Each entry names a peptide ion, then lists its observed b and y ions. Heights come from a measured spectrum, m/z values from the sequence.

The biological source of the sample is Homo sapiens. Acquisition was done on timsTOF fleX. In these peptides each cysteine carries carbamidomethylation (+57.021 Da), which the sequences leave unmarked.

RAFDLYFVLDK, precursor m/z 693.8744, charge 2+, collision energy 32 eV
375.214 Th / 100 [b3]; 490.241 Th / 36 [b4]; 603.325 Th / 94 [b5]; 766.388 Th / 88 [b6]
784.424 Th / 21 [y6]; 897.508 Th / 50 [y7]; 913.457 Th / 32 [b7]; 1012.525 Th / 25 [b8]
1125.609 Th / 48 [b9]; 1240.636 Th / 49 [b10]

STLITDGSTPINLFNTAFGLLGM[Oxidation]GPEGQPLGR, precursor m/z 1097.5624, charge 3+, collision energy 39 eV
415.255 Th / 51 [b4]; 442.277 Th / 53 [y4]; 516.303 Th / 37 [b5]; 529.258 Th / 68 [y10++]
557.769 Th / 90 [y11++]; 570.336 Th / 64 [y5]; 614.311 Th / 93 [y12++]; 627.357 Th / 53 [y6]
631.330 Th / 20 [b6]; 670.853 Th / 38 [y13++]; 688.351 Th / 62 [b7]; 699.364 Th / 40 [y14++]
756.400 Th / 33 [y7]; 772.898 Th / 93 [y15++]; 775.383 Th / 69 [b8]; 853.453 Th / 8 [y8]
876.431 Th / 52 [b9]; 910.474 Th / 74 [y9]; 989.496 Th / 49 [y19++]; 1046.038 Th / 54 [y20++]
1057.510 Th / 37 [y10]; 1086.568 Th / 59 [b11]; 1103.060 Th / 46 [y21++]; 1114.531 Th / 47 [y11]
1200.611 Th / 25 [b12]; 1208.128 Th / 49 [y23++]; 1227.615 Th / 10 [y12]; 1258.652 Th / 100 [y24++]
1313.695 Th / 19 [b13]; 1340.699 Th / 16 [y13]; 1388.192 Th / 31 [y27++]; 1397.721 Th / 34 [y14]
1438.716 Th / 67 [y28++]; 1495.258 Th / 46 [y29++]; 1574.806 Th / 34 [b15]

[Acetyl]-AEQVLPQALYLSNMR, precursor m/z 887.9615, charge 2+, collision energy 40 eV
243.098 Th / 26 [b2]; 371.156 Th / 43 [b3]; 420.202 Th / 44 [y3]; 470.225 Th / 100 [b4]
507.234 Th / 31 [y4]; 583.309 Th / 28 [b5]; 620.318 Th / 29 [y5]; 783.382 Th / 28 [y6]
879.457 Th / 20 [b8]; 896.466 Th / 24 [y7]; 967.503 Th / 26 [y8]; 992.541 Th / 26 [b9]
1095.562 Th / 25 [y9]; 1192.614 Th / 55 [y10]; 1305.698 Th / 16 [y11]; 1404.767 Th / 12 [y12]

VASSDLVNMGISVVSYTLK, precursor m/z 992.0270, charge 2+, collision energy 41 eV
345.177 Th / 59 [b4]; 361.245 Th / 44 [y3]; 460.204 Th / 40 [b5]; 524.308 Th / 50 [y4]
573.288 Th / 70 [b6]; 611.340 Th / 32 [y5]; 672.356 Th / 71 [b7]; 710.408 Th / 21 [y6]
786.399 Th / 40 [b8]; 896.509 Th / 66 [y8]; 917.440 Th / 47 [b9]; 974.461 Th / 32 [b10]
1009.593 Th / 28 [y9]; 1066.614 Th / 41 [y10]; 1087.545 Th / 45 [b11]; 1174.577 Th / 49 [b12]
1197.655 Th / 42 [y11]; 1273.646 Th / 9 [b13]; 1311.698 Th / 100 [y12]; 1372.714 Th / 40 [b14]
1410.766 Th / 20 [y13]; 1459.746 Th / 21 [b15]

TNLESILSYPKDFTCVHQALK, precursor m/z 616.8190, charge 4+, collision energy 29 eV
329.182 Th / 63 [b3]; 459.293 Th / 50 [y4]; 545.257 Th / 62 [b5]; 596.352 Th / 77 [y5]
673.848 Th / 84 [y11++]; 695.420 Th / 93 [y6]; 722.374 Th / 75 [y12++]; 803.906 Th / 98 [y13++]
805.409 Th / 79 [b14++]; 847.422 Th / 91 [y14++]; 855.451 Th / 65 [y7]; 858.457 Th / 30 [b8]
903.964 Th / 65 [y15++]; 956.498 Th / 36 [y8]; 960.506 Th / 50 [y16++]; 1004.022 Th / 58 [y17++]
1068.543 Th / 100 [y18++]; 1103.567 Th / 48 [y9]; 1443.741 Th / 64 [y12]

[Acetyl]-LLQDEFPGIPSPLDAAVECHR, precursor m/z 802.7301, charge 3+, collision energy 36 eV
269.186 Th / 32 [b2]; 397.245 Th / 45 [b3]; 472.209 Th / 20 [y3]; 512.271 Th / 49 [b4]
584.282 Th / 57 [y10++]; 601.251 Th / 47 [y4]; 627.798 Th / 65 [y11++]; 641.314 Th / 36 [b5]
676.325 Th / 72 [y12++]; 700.320 Th / 18 [y5]; 732.867 Th / 38 [y13++]; 761.378 Th / 39 [y14++]
771.357 Th / 61 [y6]; 788.383 Th / 100 [b6]; 809.904 Th / 97 [y15++]; 842.394 Th / 21 [y7]
883.438 Th / 72 [y16++]; 885.435 Th / 16 [b7]; 942.457 Th / 11 [b8]; 947.959 Th / 46 [y17++]
957.421 Th / 29 [y8]; 1005.473 Th / 45 [y18++]; 1055.541 Th / 36 [b9]; 1069.502 Th / 46 [y19++]
1070.505 Th / 56 [y9]; 1126.044 Th / 41 [y20++]; 1167.557 Th / 42 [y10]; 1254.590 Th / 30 [y11]
1351.642 Th / 35 [y12]

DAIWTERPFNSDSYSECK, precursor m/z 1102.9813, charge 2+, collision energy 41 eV
307.143 Th / 83 [y2]; 686.281 Th / 55 [y5]; 773.313 Th / 31 [y6]; 872.426 Th / 100 [b7]
1432.649 Th / 10 [b12]; 1519.681 Th / 11 [b13]

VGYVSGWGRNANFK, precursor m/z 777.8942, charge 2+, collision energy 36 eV
294.181 Th / 86 [y2]; 320.160 Th / 85 [b3]; 419.229 Th / 40 [b4]; 479.261 Th / 52 [y4]
563.282 Th / 66 [b6]; 593.304 Th / 70 [y5]; 749.362 Th / 32 [b7]; 749.405 Th / 14 [y6]
806.427 Th / 58 [y7]; 992.506 Th / 100 [y8]; 1049.528 Th / 100 [y9]; 1076.527 Th / 60 [b10]
1136.560 Th / 72 [y10]; 1147.564 Th / 71 [b11]; 1235.628 Th / 94 [y11]; 1261.607 Th / 96 [b12]

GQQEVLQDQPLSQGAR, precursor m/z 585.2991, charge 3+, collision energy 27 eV
314.146 Th / 30 [b3]; 364.706 Th / 46 [y7++]; 431.236 Th / 42 [y4]; 443.188 Th / 46 [b4]
486.249 Th / 51 [y9++]; 518.268 Th / 40 [y5]; 542.257 Th / 27 [b5]; 550.278 Th / 36 [y10++]
606.820 Th / 29 [y11++]; 631.352 Th / 30 [y6]; 655.341 Th / 84 [b6]; 656.354 Th / 14 [y12++]
728.405 Th / 100 [y7]; 783.400 Th / 17 [b7]; 784.905 Th / 35 [y14++]; 856.464 Th / 33 [y8]
898.427 Th / 32 [b8]; 971.490 Th / 34 [y9]; 1026.485 Th / 39 [b9]; 1212.633 Th / 19 [y11]

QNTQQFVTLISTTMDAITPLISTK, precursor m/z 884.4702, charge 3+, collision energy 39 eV
335.193 Th / 54 [y3]; 448.277 Th / 47 [y4]; 472.215 Th / 51 [b4]; 595.328 Th / 90 [y11++]
600.274 Th / 100 [b5]; 658.413 Th / 49 [y6]; 696.376 Th / 20 [y13++]; 747.342 Th / 48 [b6]
759.461 Th / 35 [y7]; 846.410 Th / 48 [b7]; 872.545 Th / 41 [y8]; 943.582 Th / 48 [y9]
947.458 Th / 36 [b8]; 1026.568 Th / 55 [y19++]; 1058.609 Th / 8 [y10]; 1060.542 Th / 18 [b9]
1173.626 Th / 8 [b10]; 1290.697 Th / 51 [y12]

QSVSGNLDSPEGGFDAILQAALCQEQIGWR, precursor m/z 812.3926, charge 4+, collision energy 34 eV
361.198 Th / 27 [y2]; 418.220 Th / 100 [y3]; 458.735 Th / 38 [y7++]; 531.304 Th / 21 [y4]
538.751 Th / 43 [y8++]; 573.263 Th / 24 [b6]; 595.293 Th / 20 [y9++]; 630.811 Th / 25 [y10++]
659.362 Th / 19 [y5]; 666.330 Th / 33 [y11++]; 686.347 Th / 4 [b7]; 730.359 Th / 35 [y12++]
786.901 Th / 23 [y13++]; 788.405 Th / 20 [y6]; 801.374 Th / 16 [b8]; 878.962 Th / 23 [y15++]
888.406 Th / 47 [b9]; 916.464 Th / 45 [y7]; 936.475 Th / 20 [y16++]; 985.458 Th / 20 [b10]
1067.031 Th / 20 [y19++]; 1076.494 Th / 26 [y8]; 1114.501 Th / 4 [b11]; 1131.552 Th / 10 [y20++]
1180.079 Th / 21 [y21++]; 1189.578 Th / 8 [y9]; 1223.595 Th / 10 [y22++]; 1228.544 Th / 18 [b13]
1260.615 Th / 14 [y10]; 1331.652 Th / 24 [y11]